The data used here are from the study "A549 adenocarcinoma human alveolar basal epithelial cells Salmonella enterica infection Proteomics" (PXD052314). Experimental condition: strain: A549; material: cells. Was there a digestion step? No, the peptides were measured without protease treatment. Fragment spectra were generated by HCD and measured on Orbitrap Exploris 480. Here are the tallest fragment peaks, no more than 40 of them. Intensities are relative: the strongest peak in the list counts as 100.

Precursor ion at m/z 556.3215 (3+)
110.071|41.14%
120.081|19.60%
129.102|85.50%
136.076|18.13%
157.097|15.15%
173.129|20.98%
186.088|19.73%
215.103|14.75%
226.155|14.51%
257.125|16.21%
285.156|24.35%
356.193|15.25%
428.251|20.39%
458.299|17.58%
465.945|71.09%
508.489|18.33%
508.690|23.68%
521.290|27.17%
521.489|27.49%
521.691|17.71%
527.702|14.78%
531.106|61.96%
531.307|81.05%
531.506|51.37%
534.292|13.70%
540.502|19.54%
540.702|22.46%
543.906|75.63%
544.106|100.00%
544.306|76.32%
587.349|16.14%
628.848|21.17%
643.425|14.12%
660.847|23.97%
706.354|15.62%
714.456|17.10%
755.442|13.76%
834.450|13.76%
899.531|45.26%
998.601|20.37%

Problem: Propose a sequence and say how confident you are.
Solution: VGQAVDVVGQAGKPKTI
ID confidence: very high, 99%
Competing matches: none close

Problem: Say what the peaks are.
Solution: y4 at 458.299, y7 at 714.456, y9 at 899.531, y10 at 998.601, b2 at 157.097, b3 at 285.156, b4 at 356.193, a2 at 129.102, internal-GQA at 257.125

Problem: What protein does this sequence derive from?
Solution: 26S proteasome non-ATPase regulatory subunit 2 (PSMD2, Q13200, Homo sapiens), residues 846 to 862.

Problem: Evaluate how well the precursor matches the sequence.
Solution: The calculated value is m/z 556.3211, and the resulting error is +0.8 ppm.

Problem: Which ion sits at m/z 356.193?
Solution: Identity of m/z 356.193: b4 - the first 4 residues (VGQA), charge 1+.